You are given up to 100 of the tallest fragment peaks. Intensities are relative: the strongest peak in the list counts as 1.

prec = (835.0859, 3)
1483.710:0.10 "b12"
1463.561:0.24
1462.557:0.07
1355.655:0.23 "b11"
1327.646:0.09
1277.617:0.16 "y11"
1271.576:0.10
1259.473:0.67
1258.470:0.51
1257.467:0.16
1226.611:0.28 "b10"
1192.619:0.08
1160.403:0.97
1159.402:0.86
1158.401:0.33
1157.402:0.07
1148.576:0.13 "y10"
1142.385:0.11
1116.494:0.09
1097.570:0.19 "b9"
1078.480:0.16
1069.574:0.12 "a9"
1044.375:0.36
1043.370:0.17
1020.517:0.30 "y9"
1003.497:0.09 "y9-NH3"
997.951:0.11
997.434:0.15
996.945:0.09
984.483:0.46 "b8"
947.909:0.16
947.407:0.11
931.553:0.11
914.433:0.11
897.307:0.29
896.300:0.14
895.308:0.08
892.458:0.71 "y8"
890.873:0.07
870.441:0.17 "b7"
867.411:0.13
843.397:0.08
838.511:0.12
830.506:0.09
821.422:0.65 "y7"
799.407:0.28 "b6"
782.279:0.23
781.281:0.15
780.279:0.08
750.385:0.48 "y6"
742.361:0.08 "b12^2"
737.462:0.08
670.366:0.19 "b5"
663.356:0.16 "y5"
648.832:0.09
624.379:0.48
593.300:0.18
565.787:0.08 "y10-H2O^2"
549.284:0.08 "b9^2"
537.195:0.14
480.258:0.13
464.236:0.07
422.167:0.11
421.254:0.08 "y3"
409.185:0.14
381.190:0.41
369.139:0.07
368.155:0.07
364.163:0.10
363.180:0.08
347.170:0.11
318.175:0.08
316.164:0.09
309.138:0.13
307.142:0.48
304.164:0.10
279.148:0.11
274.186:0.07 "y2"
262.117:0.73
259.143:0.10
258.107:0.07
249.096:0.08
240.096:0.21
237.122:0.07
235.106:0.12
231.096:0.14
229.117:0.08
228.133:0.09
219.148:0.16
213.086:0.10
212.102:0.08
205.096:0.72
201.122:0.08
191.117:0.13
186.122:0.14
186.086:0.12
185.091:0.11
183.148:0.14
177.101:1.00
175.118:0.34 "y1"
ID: IRDWVEANLEEQQAASNQFVR, 99%
Chemical formula: C108H167N33O36; Explained intensity: 27%; Bonds covered: 15 of 20; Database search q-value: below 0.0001; Source protein: Eukaryotic translation initiation factor 4 gamma, 1a (EIF4G1, A0A671UT41); Protein positions: 1652-1672; Protein's organism: Sparus aurata; Residues the ladder does not order: I1-V5, N17-Q18

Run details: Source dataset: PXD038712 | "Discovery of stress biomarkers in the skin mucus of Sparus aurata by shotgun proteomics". Species of origin: Sparus aurata. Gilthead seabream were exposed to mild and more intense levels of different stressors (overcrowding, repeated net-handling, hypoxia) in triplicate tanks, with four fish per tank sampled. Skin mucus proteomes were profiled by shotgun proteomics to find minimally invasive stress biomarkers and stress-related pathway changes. Proteins were subjected to digestion with trypsin. The measurements were made on Q Exactive.